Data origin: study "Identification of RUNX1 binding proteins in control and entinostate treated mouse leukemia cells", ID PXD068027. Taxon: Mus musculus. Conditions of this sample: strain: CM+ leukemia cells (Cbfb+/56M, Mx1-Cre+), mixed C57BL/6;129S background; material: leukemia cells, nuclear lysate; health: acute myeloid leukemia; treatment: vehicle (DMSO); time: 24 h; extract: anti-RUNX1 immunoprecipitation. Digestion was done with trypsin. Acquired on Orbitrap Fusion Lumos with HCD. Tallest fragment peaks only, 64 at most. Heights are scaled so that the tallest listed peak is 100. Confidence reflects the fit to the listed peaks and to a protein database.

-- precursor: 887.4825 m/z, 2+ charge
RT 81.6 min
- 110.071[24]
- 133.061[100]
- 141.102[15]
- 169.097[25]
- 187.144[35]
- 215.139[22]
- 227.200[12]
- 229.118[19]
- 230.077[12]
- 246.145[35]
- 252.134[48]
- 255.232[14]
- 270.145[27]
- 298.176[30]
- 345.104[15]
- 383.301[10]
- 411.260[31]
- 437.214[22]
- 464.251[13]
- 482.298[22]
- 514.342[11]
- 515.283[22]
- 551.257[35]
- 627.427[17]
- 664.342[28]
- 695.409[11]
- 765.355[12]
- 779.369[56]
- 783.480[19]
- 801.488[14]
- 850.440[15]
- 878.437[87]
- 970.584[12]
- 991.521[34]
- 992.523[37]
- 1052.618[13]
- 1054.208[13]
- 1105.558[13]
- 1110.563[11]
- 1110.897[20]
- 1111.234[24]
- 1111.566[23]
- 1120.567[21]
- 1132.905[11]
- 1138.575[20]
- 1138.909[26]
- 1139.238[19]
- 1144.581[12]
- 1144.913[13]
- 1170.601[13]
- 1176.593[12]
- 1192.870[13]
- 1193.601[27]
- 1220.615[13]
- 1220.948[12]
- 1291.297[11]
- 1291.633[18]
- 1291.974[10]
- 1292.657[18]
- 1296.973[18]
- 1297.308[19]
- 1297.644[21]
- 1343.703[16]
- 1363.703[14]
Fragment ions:
* 464.251 = y(4)
* 850.440 = y(7) +SLW
* 992.523 = y(9) +AA
* 1193.601 = y(11) +NS
* 1292.657 = y(12) +V
* 1363.703 = y(13) +A
* 298.176 = b(3) +(+42.01)-AAL
* 411.260 = b(4) +L
* 482.298 = b(5) +A
* 695.409 = b(7) +VN
Possible sequences:
  (+42.01)-AALLAVNSAASLWGPYK: very high, 99%
PTMs: acetylation on the N-terminus
Theoretical neutral mass: 1772.9461 Da
Error: +2.4 ppm
Explained intensity: 15%
Protein: Nucleoporin 205 (Nup205, B9EJ54)
Position in protein: 2-18
Taxon: Mus musculus
Neutral mass: 1772.950 Da
Residues the ladder does not order: A1-L3, S11-W13, G14-K17